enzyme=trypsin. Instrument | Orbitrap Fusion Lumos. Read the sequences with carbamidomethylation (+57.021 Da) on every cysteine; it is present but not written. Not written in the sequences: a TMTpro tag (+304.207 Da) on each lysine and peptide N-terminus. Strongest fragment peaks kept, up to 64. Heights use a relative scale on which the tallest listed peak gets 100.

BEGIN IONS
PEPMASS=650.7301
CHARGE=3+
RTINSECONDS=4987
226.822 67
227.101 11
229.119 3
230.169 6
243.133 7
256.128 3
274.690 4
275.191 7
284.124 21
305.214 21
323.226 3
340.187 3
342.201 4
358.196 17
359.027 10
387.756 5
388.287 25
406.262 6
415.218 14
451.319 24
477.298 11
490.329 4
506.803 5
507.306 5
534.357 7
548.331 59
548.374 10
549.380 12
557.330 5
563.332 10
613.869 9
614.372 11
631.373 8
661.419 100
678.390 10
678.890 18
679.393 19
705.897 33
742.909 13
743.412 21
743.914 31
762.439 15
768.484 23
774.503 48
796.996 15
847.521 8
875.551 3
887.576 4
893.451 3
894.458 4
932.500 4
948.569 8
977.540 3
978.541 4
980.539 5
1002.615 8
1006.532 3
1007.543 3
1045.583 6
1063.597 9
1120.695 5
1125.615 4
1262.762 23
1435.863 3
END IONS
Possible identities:
* TAAILLDTKGPEI (0.99)
Modified residues: only the fixed ones
Mass error: -0.5 ppm
Share of listed intensity explained: 44%
Specificity: one end was not made by the enzyme
Residues the ladder does not order: P11-I13
Ions assigned: 243.133 = y2-H2O | 284.124 = int(GPE) | 305.214 = intact tag | 340.187 = y3-H2O | 342.201 = int(LLD) | 358.196 = y3 | 406.262 = b1 | 415.218 = y4 | 477.298 = b2 | 548.331 = b3 | 661.419 = b4 | 768.484 = b9++ | 774.503 = b5 | 796.996 = b10++ | 847.521 = y5 | 948.569 = y6 | 1002.615 = b7 | 1045.583 = y7-H2O | 1063.597 = y7